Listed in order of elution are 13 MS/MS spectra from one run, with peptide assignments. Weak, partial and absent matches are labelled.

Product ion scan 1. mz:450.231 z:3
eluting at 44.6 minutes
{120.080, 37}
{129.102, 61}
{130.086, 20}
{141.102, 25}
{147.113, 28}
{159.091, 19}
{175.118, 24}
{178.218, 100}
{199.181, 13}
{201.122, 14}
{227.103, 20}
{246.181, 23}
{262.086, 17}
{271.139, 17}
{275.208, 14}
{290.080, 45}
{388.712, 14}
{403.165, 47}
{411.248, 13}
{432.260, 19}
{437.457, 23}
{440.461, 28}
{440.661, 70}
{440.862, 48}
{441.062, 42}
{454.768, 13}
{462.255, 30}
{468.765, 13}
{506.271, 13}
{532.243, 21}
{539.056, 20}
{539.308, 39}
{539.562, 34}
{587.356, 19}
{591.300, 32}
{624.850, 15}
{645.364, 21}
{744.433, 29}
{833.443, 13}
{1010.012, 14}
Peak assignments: 147.113 (y1 +K), 246.181 (y2 +V), 462.255 (y4 +SE), 591.300 (y5 +E), 833.443 (y6 +K[GG]), 290.080 (b2 +C[Carbamidomethyl]E), 403.165 (b3 +L), 129.102 (y1-H2O), 130.086 (y1-NH3), 262.086 (a2)
Candidate: C[Carbamidomethyl]ELIK[GG]ESEVK
P(correct): 0.99
Formula: C56H97N15O21S
Backbone bonds with an ion: 7 of 9

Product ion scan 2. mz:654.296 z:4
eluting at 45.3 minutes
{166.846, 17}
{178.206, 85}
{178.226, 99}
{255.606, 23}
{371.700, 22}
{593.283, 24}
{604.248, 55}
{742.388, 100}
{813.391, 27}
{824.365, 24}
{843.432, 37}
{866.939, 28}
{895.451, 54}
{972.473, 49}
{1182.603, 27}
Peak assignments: 972.473 (y7), 1182.603 (y9 +PL), 813.391 (y14(2+)), 604.248 (b5)
Candidate: RSEAC[Carbamidomethyl]PC[Carbamidomethyl]QPDSGSPLPAEEEK[GG]R
P(correct): 0.60

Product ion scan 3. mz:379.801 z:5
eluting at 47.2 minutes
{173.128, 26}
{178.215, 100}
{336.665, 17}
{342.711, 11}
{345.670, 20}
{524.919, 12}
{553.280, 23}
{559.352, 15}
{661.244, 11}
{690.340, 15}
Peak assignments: 553.280 (y5), 690.340 (y6 +H), 345.670 (y6(2+)), 336.665 (y6-H2O(2+))
Candidate: K[GG]DIKGSYVSIHSSGFR
P(correct): 0.30
Next best: KDIK[GG]GSYVSIHSSGFR - 0.25

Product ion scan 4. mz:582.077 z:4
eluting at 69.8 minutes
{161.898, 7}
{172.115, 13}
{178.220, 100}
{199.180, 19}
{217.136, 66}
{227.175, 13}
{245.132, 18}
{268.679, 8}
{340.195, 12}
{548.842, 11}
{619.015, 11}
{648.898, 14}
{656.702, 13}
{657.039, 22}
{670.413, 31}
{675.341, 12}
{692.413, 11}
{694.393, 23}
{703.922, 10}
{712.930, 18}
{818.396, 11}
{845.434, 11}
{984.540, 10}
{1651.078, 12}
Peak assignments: 670.413 (y6), 548.842 (y10(2+)), 648.898 (y12(2+) +SI), 712.930 (y13(2+) +Q), 984.540 (y17(2+)), 656.702 (y17(3+)), 694.393 (y18(3+) +L), 245.132 (b2 +ML), 703.922 (y13-H2O(2+)), 217.136 (a2), 199.180 (int. LL-CO), 227.175 (int. LL), 657.039 (y17(3+) 13C)
Candidate: MLLGDEK[GG]QSIVQAKPLEIAK
P(correct): 0.90
Formula: C102H177N27O32S
Backbone bonds with an ion: 6 of 19

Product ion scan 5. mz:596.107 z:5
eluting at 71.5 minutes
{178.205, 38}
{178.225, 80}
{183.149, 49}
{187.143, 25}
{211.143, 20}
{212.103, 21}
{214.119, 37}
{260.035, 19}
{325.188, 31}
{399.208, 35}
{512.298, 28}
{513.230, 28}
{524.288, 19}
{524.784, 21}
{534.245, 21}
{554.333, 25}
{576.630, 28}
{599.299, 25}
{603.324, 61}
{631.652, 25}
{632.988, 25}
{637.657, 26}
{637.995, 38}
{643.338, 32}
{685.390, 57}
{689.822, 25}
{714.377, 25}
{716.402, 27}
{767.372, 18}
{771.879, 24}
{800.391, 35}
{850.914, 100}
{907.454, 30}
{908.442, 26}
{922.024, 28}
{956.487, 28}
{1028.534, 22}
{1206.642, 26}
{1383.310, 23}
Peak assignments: 399.208 (y3 +SHR), 512.298 (y4 +L), 643.338 (y5 +M), 714.377 (y6 +A), 771.879 (y13(2+)), 800.391 (y14(2+) +G), 850.914 (y15(2+) +T), 907.454 (y16(2+) +L), 637.657 (y17(3+) +P), 513.230 (b5), 524.784 (b9-H2O(2+)), 554.333 (int. PK[GG]TL), 637.995 (y17(3+) 13C)
Candidate: SPEAQPK[GG]TLPLTGSTFHDQIAMLSHR
P(correct): 0.90
Formula: C129H206N38O41S
Backbone bonds with an ion: 10 of 25

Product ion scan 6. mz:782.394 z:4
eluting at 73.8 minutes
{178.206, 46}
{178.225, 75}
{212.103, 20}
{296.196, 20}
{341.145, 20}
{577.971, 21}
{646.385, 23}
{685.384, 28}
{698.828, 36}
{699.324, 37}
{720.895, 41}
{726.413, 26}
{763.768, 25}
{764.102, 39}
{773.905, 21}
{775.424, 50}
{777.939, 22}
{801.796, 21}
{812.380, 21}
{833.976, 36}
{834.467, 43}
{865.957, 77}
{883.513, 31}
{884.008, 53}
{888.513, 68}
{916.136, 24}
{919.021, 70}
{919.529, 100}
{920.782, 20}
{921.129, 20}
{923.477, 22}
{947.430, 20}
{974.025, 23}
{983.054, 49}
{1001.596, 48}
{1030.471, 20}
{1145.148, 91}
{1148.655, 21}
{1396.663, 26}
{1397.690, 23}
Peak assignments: 646.385 (y6), 775.424 (y7 +E), 888.513 (y8 +L), 1001.596 (y9 +L), 1148.655 (y10 +F), 865.957 (y15(2+)), 923.477 (y16(2+) +D), 920.782 (y23(3+)), 1396.663 (b12), 698.828 (b12(2+)), 341.145 (int. PEN), 699.324 (b12(2+) 13C)
Candidate: [Gln->pyro-Glu]-QAALK[GG]SHYADVDPENQNFLLESNLGKK
P(correct): 0.90
Formula: C137H212N38O46
Backbone bonds with an ion: 8 of 26

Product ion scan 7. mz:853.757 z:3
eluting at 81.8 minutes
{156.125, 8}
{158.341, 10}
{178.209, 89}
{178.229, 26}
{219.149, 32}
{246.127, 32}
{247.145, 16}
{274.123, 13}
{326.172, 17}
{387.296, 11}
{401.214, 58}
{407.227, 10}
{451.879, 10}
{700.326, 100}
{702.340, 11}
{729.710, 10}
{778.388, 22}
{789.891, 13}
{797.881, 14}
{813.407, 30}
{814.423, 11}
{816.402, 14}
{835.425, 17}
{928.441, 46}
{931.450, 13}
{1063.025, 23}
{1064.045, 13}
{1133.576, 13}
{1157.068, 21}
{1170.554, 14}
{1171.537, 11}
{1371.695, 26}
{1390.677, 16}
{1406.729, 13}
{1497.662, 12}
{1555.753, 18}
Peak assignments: 401.214 (y3 +PER), 700.326 (y6 +PSD), 813.407 (y7 +L), 928.441 (y8 +D), 1170.554 (y9 +K[GG]), 1063.025 (y17(2+)), 1157.068 (y19(2+) +ST), 247.145 (b2 +FV), 816.402 (b7), 1371.695 (b12-H2O), 219.149 (a2), 326.172 (int. DLP)
Candidate: FVSTPFHEIMSLK[GG]DLPSDPER
P(correct): 0.90
Formula: C114H175N29O36S
Backbone bonds with an ion: 8 of 20

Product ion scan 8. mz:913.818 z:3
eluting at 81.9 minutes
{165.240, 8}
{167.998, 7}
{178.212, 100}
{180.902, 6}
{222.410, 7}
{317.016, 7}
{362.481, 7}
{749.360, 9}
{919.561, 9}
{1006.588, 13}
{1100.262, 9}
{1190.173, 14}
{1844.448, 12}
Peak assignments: 919.561 (y8), 1006.588 (y9 +S), 1190.173 (y20(2+))
Candidate: SC[Carbamidomethyl]LPQIK[GG]LYGPTNFSPIINHVAR
P(correct): 0.60

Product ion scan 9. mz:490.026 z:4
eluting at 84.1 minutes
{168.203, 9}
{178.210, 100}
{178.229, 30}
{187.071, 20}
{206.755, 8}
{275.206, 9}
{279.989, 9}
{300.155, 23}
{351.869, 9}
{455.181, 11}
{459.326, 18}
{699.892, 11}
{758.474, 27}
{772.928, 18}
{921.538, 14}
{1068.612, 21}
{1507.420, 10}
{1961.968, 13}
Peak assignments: 275.206 (y2 +KK), 459.326 (y4 +AL), 758.474 (y7 +GEL), 921.538 (y8 +Y), 1068.612 (y9 +F), 772.928 (y12(2+) +FSK[GG]), 300.155 (b3 +IGE)
Candidate: IGELFSK[GG]FYGELALKK
P(correct): 0.90
Formula: C93H145N21O25
Backbone bonds with an ion: 7 of 15

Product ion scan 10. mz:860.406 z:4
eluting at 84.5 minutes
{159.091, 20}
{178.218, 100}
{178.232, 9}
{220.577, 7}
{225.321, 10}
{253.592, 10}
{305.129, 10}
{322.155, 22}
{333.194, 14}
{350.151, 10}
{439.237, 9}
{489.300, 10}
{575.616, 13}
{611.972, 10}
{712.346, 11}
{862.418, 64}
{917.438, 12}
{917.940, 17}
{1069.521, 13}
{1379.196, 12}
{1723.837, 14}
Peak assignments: 333.194 (y2 +WK), 1723.837 (y16), 862.418 (y16(2+)), 350.151 (b2 +WY), 917.438 (y17-H2O(2+)), 917.940 (y17-NH3(2+)), 322.155 (a2), 159.091 (immonium W)
Candidate: WYSEIK[GG]NYNFQQPGFTSGTGHFTAMVWK
P(correct): 0.60

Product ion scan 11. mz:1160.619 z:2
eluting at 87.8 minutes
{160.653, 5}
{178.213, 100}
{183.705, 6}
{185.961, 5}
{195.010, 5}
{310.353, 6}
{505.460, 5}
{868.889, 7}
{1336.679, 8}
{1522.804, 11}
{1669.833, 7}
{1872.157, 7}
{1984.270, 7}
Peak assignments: 1336.679 (y11), 1522.804 (y13 +SV), 1669.833 (y14 +F)
Candidate: APGQLALFSVSDK[GG]TGLVEFAR
P(correct): 0.60

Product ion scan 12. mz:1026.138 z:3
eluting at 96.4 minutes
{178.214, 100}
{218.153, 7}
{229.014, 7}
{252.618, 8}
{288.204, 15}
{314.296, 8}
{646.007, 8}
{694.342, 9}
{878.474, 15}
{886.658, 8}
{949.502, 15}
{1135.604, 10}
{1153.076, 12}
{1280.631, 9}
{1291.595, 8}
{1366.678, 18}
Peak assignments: 288.204 (y2 +IR), 694.342 (y5 +YQD), 878.474 (y7 +AI), 949.502 (y8 +A), 1135.604 (y9 +W), 1366.678 (y12 +SGS)
Candidate: [Acetyl]-MEM[Oxidation]EK[GG]EFEQIDKSGSWAAIYQDIR
P(correct): 0.35
Next best: [Acetyl]-M[Oxidation]EMEKEFEQIDK[GG]SGSWAAIYQDIR - 0.35; [Acetyl]-M[Oxidation]EMEK[GG]EFEQIDKSGSWAAIYQDIR - 0.25

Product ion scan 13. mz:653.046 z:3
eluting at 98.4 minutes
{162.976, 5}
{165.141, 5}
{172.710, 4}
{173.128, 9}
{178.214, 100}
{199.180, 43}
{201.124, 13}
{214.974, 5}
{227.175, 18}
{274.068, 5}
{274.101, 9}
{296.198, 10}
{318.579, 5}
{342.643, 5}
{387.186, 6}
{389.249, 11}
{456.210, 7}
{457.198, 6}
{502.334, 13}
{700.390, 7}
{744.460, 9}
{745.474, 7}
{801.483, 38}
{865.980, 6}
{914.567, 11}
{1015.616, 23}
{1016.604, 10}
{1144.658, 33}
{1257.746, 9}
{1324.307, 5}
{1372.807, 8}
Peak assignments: 389.249 (y2 +K[GG]K), 502.334 (y3 +L), 744.460 (y5 +EI), 801.483 (y6 +G), 914.567 (y7 +I), 1015.616 (y8 +T), 1144.658 (y9 +E), 1257.746 (y10 +I), 865.980 (y15(2+)), 227.175 (b2 +IL), 700.390 (b7), 296.198 (b3-H2O), 199.180 (a2), 173.128 (int. LS-CO), 201.124 (int. LS), 274.101 (int. SAD), 387.186 (int. ISAD)
Candidate: ILSISADIETIGEILK[GG]K
P(correct): 0.99
Formula: C87H153N21O29
Backbone bonds with an ion: 9 of 16

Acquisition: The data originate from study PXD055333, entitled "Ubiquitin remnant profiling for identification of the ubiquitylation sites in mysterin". Sample from Homo sapiens. HEK293T lysates trypsin-digested; K-ε-GG ubiquitin remnant peptides enriched (PTMScan kit); EASY-nLC 1200 C18 120-min gradient; Orbitrap Fusion Lumos DDA, HCD 30%. Recorded for this sample: strain: HEK293T; material: cells; genotype: mysterin RING finger mutant (H4014N) overexpression; extract: K-ε-GG ubiquitin remnant peptide enrichment. Enzyme: trypsin. The instrument in this experiment was Orbitrap Fusion Lumos; ions were fragmented by HCD.